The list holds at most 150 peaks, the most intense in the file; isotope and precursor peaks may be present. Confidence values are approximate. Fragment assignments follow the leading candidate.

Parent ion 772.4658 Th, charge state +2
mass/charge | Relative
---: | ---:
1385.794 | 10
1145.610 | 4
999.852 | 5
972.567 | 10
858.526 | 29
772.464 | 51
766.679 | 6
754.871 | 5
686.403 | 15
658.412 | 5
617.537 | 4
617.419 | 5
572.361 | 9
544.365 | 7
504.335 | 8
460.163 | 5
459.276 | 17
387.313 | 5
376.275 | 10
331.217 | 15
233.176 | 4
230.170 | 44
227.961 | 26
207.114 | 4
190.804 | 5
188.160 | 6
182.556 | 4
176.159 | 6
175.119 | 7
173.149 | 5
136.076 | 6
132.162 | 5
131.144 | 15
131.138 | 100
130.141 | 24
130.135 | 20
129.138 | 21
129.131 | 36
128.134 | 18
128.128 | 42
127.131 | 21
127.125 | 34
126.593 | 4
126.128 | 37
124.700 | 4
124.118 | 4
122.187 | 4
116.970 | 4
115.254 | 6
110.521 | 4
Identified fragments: 376.275 y1+ | 504.335 y2+ | 617.419 y3+ | 858.526 y6+ | 972.567 y7+ | 331.217 b1+ | 459.276 b2+ | 572.361 b3+ | 686.403 b4+ | 544.365 a3+ | 658.412 a4+ | 772.464 precursor++ | 230.170 whole tag | 126.128 reporter ion | 127.125 reporter ion | 127.131 reporter ion | 128.128 reporter ion | 128.134 reporter ion | 129.131 reporter ion | 129.138 reporter ion | 130.135 reporter ion | 130.141 reporter ion | 131.138 reporter ion | 131.144 reporter ion
Candidate: (tmt)-TQLNPGSLQK(tmt) (secure, 99%)
Mods: a TMT 6/10/11-plex tag on the N-terminus and a TMT 6/10/11-plex tag on K10; Chemical formula: C62[13C]8H120N16[15N]2O20; Calculated mass: 1542.9135 Da; Share of listed intensity explained: 80%; Bond coverage: 7 of 9; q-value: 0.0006; Protein match: MAP/microtubule affinity-regulating kinase 3 (par-1, A1ZBL9); Position in protein: 287-296; Order not fixed by the main ion series: P5-S7

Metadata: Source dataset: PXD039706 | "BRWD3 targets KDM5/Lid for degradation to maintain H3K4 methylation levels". The sample material stems from Drosophila melanogaster. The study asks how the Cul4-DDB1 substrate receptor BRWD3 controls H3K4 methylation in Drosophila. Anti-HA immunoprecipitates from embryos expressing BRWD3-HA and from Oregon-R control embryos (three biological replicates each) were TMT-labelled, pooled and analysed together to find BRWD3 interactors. Sample conditions: material: embryos; time: 18-24 h after egg laying; extract: anti-HA immunoprecipitation; mixed conditions: BRWD3-HA IP and Oregon-R control IP, 3 replicates each. The proteins underwent trypsin digestion. Acquired on Orbitrap Fusion with HCD.